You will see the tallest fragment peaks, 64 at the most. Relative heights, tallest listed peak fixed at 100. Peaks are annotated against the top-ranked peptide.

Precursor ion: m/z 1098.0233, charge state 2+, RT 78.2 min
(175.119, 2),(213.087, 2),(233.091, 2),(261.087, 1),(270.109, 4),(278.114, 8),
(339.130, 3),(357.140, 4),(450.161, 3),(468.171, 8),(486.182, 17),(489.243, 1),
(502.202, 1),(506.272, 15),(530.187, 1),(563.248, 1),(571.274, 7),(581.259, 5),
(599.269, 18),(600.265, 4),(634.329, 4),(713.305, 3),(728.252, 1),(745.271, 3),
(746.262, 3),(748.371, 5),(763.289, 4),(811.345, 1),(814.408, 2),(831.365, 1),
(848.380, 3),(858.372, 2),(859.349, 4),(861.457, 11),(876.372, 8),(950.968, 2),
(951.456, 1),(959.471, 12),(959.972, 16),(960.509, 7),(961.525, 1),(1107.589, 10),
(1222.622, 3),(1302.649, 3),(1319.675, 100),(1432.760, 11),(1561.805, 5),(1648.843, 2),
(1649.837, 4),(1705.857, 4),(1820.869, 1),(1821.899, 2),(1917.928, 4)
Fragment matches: 175.119 -> y1 +R | 506.272 -> y4 +PAY | 634.329 -> y5 +Q | 748.371 -> y6 +N | 861.457 -> y7 +L | 1107.589 -> y9 +FV | 1222.622 -> y10 +D | 1319.675 -> y11 +P | 1432.760 -> y12 +I | 1561.805 -> y13 +E | 1648.843 -> y14 +S | 1705.857 -> y15 +G | 1820.869 -> y16 +D | 1917.928 -> y17 +P | 959.471 -> y17++ | 278.114 -> b2 +YN | 763.289 -> b7 | 876.372 -> b8 +I | 489.243 -> y4-NH3 | 1302.649 -> y11-NH3 | 261.087 -> b2-NH3 | 530.187 -> b5-NH3 | 745.271 -> b7-H2O | 746.262 -> b7-NH3 | 859.349 -> b8-NH3 | 848.380 -> a8 | 213.087 -> int. PD | 270.109 -> int. PDG | 357.140 -> int. PDGS | 486.182 -> int. PDGSE | 599.269 -> int. PDGSEI | 959.972 -> y17++ isotope | 1649.837 -> y14 isotope
Putative IDs:
1. YNPDGSEIPDFVLNQPAYR - 99%
Mods: none; Theoretical neutral mass: 2194.0331 Da; Precursor error: -0.5 ppm; Protein: 3-isopropylmalate dehydratase small subunit (leuD, A1B515); Residues: 48-66; Organism: Paracoccus denitrificans

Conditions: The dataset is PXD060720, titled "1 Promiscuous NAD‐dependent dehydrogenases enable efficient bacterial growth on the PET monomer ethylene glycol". The biological material was derived from Paracoccus denitrificans SD1. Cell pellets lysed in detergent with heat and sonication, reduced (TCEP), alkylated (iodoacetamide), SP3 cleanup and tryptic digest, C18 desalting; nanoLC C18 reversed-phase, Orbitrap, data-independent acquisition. Recorded for this sample: material: cells. For digestion, trypsin was used. The measurements used Orbitrap Exploris 480 as the mass spectrometer and HCD for fragmentation.